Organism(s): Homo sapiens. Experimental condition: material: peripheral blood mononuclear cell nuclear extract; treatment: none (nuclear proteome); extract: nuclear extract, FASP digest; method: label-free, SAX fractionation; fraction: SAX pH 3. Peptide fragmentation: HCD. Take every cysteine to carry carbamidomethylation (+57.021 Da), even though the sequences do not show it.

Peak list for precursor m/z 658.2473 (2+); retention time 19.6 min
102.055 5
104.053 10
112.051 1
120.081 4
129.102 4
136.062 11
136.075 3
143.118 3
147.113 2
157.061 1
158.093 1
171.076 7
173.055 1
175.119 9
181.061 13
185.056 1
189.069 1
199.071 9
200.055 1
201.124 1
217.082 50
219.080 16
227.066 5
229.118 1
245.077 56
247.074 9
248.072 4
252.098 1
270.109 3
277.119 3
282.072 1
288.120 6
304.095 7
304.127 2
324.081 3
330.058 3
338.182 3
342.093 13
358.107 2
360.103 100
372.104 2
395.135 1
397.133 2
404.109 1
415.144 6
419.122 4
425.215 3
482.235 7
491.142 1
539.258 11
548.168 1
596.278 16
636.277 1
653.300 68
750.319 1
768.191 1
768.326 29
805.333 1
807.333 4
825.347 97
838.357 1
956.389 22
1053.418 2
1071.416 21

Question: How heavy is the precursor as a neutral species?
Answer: A neutral mass of 1314.480 Da follows from (m/z − 1.00728) × 2.

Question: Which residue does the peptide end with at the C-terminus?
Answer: The residue is arginine (R).

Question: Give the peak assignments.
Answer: {"102.055": "Imm-E", "104.053": "Imm-M", "136.075": "Imm-Y", "158.093": "y1-NH3", "173.055": "GD internal", "175.119": "y1", "189.069": "MG internal", "217.082": "a2", "219.080": "DM-CO internal", "227.066": "b2-H2O", "245.077": "b2", "247.074": "DM internal", "304.095": "DMG internal", "338.182": "y2", "342.093": "b3-H2O", "360.103": "b3", "419.122": "DMGD internal", "425.215": "y3", "482.235": "y4", "491.142": "b4", "539.258": "y5", "548.168": "b5", "596.278": "y6", "636.277": "y7-NH3", "653.300": "y7", "750.319": "y8-H2O", "768.326": "y8", "807.333": "y9-H2O", "825.347": "y9", "956.389": "y10", "1071.416": "y11"}

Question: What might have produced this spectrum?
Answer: DEDMGDGGGGSYR (99%)

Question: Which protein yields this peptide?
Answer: Zinc finger CCCH domain-containing protein 4 (ZC3H4, Q9UPT8), residues 365 to 377.